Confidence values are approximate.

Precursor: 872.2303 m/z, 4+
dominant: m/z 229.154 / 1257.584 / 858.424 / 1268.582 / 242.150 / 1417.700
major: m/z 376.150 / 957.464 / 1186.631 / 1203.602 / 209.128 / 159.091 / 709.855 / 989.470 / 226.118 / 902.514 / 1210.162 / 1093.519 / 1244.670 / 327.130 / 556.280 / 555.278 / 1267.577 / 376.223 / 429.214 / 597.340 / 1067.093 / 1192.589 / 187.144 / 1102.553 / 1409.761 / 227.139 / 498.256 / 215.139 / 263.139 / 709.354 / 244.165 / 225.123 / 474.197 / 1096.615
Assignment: LQAAATLTEVAN(deam)GIESLGVKPDLPPPPSKAPM(ox)KK (very low)
Measured neutral mass: 3484.892 Da
Explained peaks:
m/z 225.123: b2-NH3+
m/z 242.150: b2+
m/z 597.340: y11++
m/z 902.514: y8+
m/z 1096.615: y10+
m/z 1186.631: b24-H2O++
m/z 1244.670: y24++

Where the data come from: The sample was sourced from Homo sapiens. The study examines how ferroptosis-induced reactive oxygen species oxidise and activate O-GlcNAc transferase (OGT), which O-GlcNAcylates FOXK2 to drive SLC7A11 transcription and ferroptosis resistance in hepatocellular carcinoma. Immunoprecipitated FOXK2 and gel-purified OGT were digested and analysed by LC-MS/MS to map O-GlcNAcylation and oxidation sites. The proteins were cleaved with trypsin. Instrument used: Orbitrap Fusion Lumos. Fragmentation used: HCD.